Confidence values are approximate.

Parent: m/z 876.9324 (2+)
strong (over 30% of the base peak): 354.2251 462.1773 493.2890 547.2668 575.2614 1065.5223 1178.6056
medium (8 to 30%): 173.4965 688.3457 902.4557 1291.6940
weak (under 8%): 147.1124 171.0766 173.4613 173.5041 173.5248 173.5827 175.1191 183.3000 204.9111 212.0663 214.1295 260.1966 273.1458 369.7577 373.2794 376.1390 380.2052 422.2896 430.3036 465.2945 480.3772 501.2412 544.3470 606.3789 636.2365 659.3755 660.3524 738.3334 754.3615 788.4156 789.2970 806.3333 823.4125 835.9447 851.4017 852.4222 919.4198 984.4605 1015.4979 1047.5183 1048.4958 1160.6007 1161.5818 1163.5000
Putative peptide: RGPC(triox)IIYNEDNGIIK (fairly high)
Calculated mass: 1751.8512 Da; Mass error: -0.6 ppm; Precursor neutral mass: 1751.850 Da
Peaks accounted for: 1178.6056 is y10, 1065.5223 is y9, 575.2614 is b5, 462.1773 is b4, 547.2668 is a5, 902.4557 is y8, 688.3457 is b6, 1291.6940 is y11, 788.4156 is y7, 544.3470 is y5, 1161.5818 is y10-NH3, 214.1295 is b2, 260.1966 is y2, 1048.4958 is y9-NH3, 660.3524 is a6, 851.4017 is b7, 430.3036 is y4, 1160.6007 is y10-H2O, 659.3755 is y6, 1047.5183 is y9-H2O, 147.1124 is y1, 738.3334 is b13-H2O(2+), 823.4125 is a7, 373.2794 is y3

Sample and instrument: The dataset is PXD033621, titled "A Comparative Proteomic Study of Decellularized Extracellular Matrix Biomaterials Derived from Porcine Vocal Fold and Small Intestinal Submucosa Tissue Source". The origin of the sample is Sus scrofa. Sample details: material: small intestinal submucosa; treatment: decellularized (commercial). Digestion protease: trypsin. Instrument used: Orbitrap Fusion.